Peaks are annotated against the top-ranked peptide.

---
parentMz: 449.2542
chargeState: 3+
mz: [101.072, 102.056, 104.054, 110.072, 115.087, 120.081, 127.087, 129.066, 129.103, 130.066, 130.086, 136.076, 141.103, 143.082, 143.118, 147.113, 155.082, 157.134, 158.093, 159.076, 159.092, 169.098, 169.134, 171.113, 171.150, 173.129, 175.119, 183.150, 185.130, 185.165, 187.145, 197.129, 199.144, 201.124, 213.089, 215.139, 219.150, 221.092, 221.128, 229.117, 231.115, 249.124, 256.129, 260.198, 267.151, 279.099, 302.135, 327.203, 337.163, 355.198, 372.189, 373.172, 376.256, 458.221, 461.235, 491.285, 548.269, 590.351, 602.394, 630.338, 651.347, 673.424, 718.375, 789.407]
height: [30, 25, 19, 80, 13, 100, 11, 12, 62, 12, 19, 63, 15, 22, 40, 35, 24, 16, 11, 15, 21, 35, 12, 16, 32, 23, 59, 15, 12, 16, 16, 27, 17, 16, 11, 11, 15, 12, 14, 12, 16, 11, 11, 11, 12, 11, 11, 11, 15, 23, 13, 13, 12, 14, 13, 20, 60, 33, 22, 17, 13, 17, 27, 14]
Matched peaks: 147.113: y1+ +K, 260.198: y2+ +L, 187.145: y3++ +I, 602.394: y6+ +GTA, 673.424: y7+ +A, 199.144: b2+ +VV, 129.103: y1-H2O+, 130.086: y1-NH3+, 171.150: a2+, 104.054: immonium M
Assignment: VVMSGAGAAGTAILK (good)
Monoisotopic mass: 1344.7435 Da
Precursor mass error: -2.0 ppm
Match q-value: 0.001
Source protein: NAD-dependent malic enzyme (SRIMR7_25460, A0ABY3Z5E4)
Protein's organism: Streptomyces rimosus

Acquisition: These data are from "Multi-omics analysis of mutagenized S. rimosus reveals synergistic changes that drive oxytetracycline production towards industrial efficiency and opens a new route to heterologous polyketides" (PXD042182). Species sampled: Streptomyces rimosus subsp. rimosus. Sample details: material: cells. Protease for the digest: trypsin. Instrument | Q Exactive HF. Fragments with a clear isotope pattern were recalculated as singly charged ions.